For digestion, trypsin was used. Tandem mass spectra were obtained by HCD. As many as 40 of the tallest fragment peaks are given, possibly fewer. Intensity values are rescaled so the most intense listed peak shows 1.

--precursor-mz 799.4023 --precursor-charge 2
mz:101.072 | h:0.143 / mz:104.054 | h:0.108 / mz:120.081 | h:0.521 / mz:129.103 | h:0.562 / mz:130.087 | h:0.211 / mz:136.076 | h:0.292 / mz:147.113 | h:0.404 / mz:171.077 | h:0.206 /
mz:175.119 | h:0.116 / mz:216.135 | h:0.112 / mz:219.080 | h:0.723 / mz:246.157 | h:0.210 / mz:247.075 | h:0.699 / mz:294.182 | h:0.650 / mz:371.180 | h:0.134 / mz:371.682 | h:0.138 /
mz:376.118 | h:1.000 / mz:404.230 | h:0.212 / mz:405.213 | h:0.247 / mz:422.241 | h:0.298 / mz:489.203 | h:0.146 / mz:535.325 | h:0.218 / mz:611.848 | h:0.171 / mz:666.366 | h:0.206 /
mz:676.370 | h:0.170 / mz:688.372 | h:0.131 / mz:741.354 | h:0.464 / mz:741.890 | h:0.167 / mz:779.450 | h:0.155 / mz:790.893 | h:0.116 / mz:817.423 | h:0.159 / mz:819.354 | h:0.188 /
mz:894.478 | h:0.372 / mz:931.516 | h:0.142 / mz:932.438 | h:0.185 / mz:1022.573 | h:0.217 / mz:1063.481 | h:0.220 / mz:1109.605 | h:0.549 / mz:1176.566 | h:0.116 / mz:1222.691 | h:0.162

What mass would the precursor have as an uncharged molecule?
1596.790 Da, obtained as 2 × (m/z − 1.00728).

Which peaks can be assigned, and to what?
y1 (147.113) | y2 (294.182) | y3 (422.241) | y4 (535.325) | y5 (666.366) | y6 (779.450) | y7 (894.478) | y8 (1022.573) | y9 (1109.605) | y10 (1222.691) | y10 2+ (611.848) | y11 2+ (676.370) | y12 2+ (741.890) | b2 (247.075) | b3 (376.118) | b4 (489.203) | b7 (819.354) | b8 (932.438) | b9 (1063.481) | b10 (1176.566) | y1-H2O (129.103) | y1-NH3 (130.087) | y3-H2O (404.230) | y3-NH3 (405.213) | a2 (219.080) | precursor-NH3 2+ (790.893) | internal-SK (216.135) | immonium Q (101.072) | immonium M (104.054) | immonium F (120.081)

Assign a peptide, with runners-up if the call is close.
#1 DMELSKDIMIQFK 99%

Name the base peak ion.
m/z 376.118 corresponds to b3, i.e. the first 3 residues (DME), charge 1+.

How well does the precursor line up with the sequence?
The calculated m/z equals 799.4019; accordingly, the error equals +0.6 ppm.